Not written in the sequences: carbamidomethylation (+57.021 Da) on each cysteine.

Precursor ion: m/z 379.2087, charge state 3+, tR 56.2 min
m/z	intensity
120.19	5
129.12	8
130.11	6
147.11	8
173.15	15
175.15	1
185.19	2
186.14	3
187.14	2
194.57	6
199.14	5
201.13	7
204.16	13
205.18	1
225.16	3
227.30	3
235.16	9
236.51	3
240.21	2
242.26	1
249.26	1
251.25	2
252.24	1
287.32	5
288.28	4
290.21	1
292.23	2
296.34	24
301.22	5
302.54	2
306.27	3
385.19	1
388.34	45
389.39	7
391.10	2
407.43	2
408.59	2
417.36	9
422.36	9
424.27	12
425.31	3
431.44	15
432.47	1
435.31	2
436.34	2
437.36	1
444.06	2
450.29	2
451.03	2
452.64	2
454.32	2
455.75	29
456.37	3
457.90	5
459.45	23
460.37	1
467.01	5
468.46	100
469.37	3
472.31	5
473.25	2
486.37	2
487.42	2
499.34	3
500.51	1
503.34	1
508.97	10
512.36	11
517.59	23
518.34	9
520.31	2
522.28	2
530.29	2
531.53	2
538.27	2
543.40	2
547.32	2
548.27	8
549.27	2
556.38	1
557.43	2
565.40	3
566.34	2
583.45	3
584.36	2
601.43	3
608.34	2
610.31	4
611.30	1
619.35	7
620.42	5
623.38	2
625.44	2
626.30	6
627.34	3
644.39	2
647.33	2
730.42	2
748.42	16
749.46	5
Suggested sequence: TVRDFELAGK (prob. 99%)
PTMs: none
Formula: C50H82N14O16
Theoretical neutral mass: 1134.6033 Da
Precursor error: +0.8 ppm
Matched intensity: 48%
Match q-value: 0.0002
Species: Bdellovibrio bacteriovorus
Measured neutral mass: 1134.604 Da
Stretches of unproven order: T1-V2, R3-D4
Assigned peaks: F immonium at 120.19; y1 at 147.11; a2 at 173.15; b2 at 201.13; y2 at 204.16; y4 at 388.34; y4 isotope at 389.39; b7-H2O++ at 422.36; b7++ at 431.44; y8-H2O++ at 459.45; y8++ at 468.46; b4 at 472.31; b4 isotope at 473.25; y9-H2O++ at 508.97; b5 at 619.35; b6 at 748.42; b6 isotope at 749.46

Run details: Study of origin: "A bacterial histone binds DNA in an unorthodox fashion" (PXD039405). Sample conditions: organism: Bdellovibrio bacteriovorus; material: cells; extract: sucrose gradient top fraction (soluble cytosolic proteins); method: LTQ Orbitrap Velos, CID, 120 min stepped gradient. The proteins had been digested by trypsin. Ions fragmented via CID. Low-resolution MS/MS; allow 0.5 m/z on fragment masses.